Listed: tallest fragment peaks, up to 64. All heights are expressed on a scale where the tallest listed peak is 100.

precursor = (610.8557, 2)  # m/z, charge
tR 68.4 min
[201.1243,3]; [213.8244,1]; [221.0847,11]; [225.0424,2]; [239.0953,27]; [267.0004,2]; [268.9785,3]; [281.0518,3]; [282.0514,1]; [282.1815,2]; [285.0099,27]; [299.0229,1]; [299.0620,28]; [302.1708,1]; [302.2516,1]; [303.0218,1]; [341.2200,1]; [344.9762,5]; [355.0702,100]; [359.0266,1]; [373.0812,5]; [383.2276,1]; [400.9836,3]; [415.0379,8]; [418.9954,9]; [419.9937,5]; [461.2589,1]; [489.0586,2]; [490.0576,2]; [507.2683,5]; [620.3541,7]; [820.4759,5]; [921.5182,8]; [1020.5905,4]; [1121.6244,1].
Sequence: VTVTK[Lactyl]LGQFR - uncertain
Ion assignments:
b2: 201.1243
b3-H2O: 282.1815
y5-NH3++: 302.1708
b4-H2O: 383.2276
y7++: 461.2589
y4: 507.2683
y5: 620.3541
y6: 820.4759
y7: 921.5182
y8: 1020.5905
y9: 1121.6244

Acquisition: Source species: Homo sapiens. Sample conditions: strain: HepG2; material: cells; health: hepatoblastoma; genotype: SIRT1 knockout; extract: lysine lactylation peptide enrichment (pan anti-Kla). The peptides result from digestion with trypsin. The instrument was Q Exactive HF, and the fragmentation method was HCD.